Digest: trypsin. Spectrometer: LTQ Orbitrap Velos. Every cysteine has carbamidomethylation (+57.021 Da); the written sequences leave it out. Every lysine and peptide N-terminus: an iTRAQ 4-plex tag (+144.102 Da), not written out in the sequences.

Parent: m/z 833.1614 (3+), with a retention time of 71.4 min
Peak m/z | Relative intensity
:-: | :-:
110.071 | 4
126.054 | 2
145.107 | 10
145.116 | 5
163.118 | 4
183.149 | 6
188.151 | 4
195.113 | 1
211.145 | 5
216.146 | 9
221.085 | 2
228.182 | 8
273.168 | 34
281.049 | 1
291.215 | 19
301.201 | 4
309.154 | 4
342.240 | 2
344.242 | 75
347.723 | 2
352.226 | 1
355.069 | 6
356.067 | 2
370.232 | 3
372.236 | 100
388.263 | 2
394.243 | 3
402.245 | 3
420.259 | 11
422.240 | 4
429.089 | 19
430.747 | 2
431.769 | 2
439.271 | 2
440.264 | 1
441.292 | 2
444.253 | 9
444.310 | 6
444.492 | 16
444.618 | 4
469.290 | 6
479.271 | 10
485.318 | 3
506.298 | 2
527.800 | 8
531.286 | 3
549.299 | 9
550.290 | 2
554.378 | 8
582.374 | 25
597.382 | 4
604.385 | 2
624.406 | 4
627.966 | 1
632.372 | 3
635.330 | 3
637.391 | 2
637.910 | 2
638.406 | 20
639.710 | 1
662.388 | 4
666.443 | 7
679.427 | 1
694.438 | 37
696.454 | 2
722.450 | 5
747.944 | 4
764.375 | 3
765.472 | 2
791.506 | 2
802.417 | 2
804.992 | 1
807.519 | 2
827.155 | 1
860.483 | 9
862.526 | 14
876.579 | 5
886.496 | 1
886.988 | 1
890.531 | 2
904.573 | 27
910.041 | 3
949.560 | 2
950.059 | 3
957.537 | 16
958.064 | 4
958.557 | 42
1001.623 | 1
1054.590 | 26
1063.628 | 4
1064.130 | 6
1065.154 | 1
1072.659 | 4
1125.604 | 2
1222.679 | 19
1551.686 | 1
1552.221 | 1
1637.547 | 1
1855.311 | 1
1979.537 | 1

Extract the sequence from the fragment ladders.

Since the precursor at m/z 833.1614 has charge 3+, its neutral mass is 2496.462 Da.

y series (read from the C-terminus; start 19.018, water plus a proton):
y1 291.215: +272.197 = K(+144.10)
y2 420.259: +129.044 = E
y3 549.299: +129.040 = E
y4 662.388: +113.089 = L/I
y6 860.483: +198.095 = maybe P + T; order not shown
y7 957.537: +97.054 = P
y8 1054.590: +97.053 = P
y10 1222.679: +168.089 = maybe A + P; order not shown
End of the y ladder to MH+: 1274.79 = a stretch of undetermined residues

b ions: N-terminus first, starting mass one proton (1.007):
b1 216.146: +215.139 = A with the terminal +144.10
b2 273.168: +57.022 = G
b3 372.236: +99.068 = V
b4 469.290: +97.054 = P
b5 582.374: +113.084 = L/I
b6 679.427: +97.053 = P
b8 890.531: +211.104 = maybe N + P; order not shown

Across the two ladders, b 890.531 to the complement of y 1222.679: 385.27 = maybe K(+144.10) + L/I; order not shown

The steps fix AGVPLP[211.104 Da][385.27 Da][168.089 Da]PP[198.095 Da]LEEK, where a mass stands for residues that they leave open. I and L are not distinguished.

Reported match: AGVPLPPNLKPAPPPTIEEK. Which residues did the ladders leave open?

211.104: PN, 211.096 by calculation
385.27: LK[+144.1021], 385.281 by calculation
168.089: PA, 168.090 by calculation
198.095: PT, 198.100 by calculation
Total: 2496.468 Da calculated, 2496.462 Da from the precursor.

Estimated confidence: very strong, 99%
Ion assignments: 183.149: internal PL-CO, 188.151: a1, 195.113: internal PP, 211.145: internal PL, 216.146: b1, 273.168: b2, 291.215: y1, 309.154: internal PPN, 344.242: a3, 372.236: b3, 402.245: y2-H2O, 420.259: y2, 422.240: internal LPPN, 430.747: y6²⁺, 441.292: a4, 469.290: b4, 479.271: y7²⁺, 506.298: internal PPPTI, 527.800: y8²⁺, 531.286: y3-H2O, 549.299: y3, 554.378: a5, 582.374: b5, 597.382: internal PNLK, 638.406: b10²⁺, 662.388: y4, 679.427: b6, 694.438: internal PPNLK, 722.450: b12²⁺, 747.944: y11²⁺, 765.472: internal PNLKPA, 827.155: prec-H2O³⁺, 860.483: y6, 862.526: a8, 890.531: b8, 910.041: y14²⁺, 949.560: y15-H2O²⁺, 950.059: y15-H2O²⁺ iso1, 957.537: y7, 958.557: y15²⁺, 1054.590: y8, 1063.628: y17²⁺, 1064.130: y17²⁺ iso1, 1222.679: y10